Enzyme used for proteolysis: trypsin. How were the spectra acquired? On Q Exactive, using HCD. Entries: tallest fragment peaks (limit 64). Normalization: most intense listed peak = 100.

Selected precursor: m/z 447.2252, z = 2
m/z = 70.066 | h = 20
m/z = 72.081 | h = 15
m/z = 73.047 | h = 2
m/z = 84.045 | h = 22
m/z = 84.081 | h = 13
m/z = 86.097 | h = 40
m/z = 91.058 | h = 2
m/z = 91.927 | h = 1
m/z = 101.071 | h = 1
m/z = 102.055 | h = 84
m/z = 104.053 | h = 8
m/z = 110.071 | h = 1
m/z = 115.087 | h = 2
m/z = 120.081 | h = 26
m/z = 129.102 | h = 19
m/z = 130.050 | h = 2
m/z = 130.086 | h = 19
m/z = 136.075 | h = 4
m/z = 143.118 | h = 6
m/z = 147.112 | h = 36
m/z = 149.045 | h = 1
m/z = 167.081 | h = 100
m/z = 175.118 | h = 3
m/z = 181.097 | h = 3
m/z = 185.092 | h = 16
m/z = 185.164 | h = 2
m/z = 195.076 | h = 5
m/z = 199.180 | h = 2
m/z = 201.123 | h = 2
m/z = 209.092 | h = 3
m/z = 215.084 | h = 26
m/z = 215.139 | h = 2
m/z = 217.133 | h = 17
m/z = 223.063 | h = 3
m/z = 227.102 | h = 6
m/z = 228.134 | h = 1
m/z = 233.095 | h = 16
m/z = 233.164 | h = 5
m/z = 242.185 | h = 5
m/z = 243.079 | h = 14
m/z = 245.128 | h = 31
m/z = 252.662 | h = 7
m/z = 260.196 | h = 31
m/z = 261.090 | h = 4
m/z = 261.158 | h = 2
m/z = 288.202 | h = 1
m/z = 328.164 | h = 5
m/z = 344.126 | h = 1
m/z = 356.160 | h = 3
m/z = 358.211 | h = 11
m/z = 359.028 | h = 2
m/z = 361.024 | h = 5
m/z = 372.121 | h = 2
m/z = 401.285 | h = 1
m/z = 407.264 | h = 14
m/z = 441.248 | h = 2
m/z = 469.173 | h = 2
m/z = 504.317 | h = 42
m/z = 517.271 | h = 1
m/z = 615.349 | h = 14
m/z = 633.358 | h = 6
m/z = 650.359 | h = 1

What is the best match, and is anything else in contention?
EMEPFLK
Probability: 99%

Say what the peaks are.
147.11 y1, 260.20 y2, 407.26 y3, 504.32 y4, 252.66 y4^2+, 633.36 y5, 261.09 b2, 129.10 y1-H2O, 130.09 y1-NH3, 242.19 y2-H2O, 615.35 y5-H2O, 243.08 b2-H2O, 372.12 b3-H2O, 469.17 b4-H2O, 102.06 a1, 233.10 a2, 209.09 internal-EP-H2O, 217.13 internal-PF-CO, 227.10 internal-EP, 233.16 internal-FL-CO, 245.13 internal-PF, 261.16 internal-FL, 358.21 internal-PFL, 70.07 immonium P, 84.05 immonium E-H2O, 84.08 immonium K-NH3, 86.10 immonium L/I, 104.05 immonium M, 120.08 immonium F

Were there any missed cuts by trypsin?
Zero missed sites.

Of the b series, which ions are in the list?
b2.

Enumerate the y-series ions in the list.
y1, y2, y3, y4 and y5.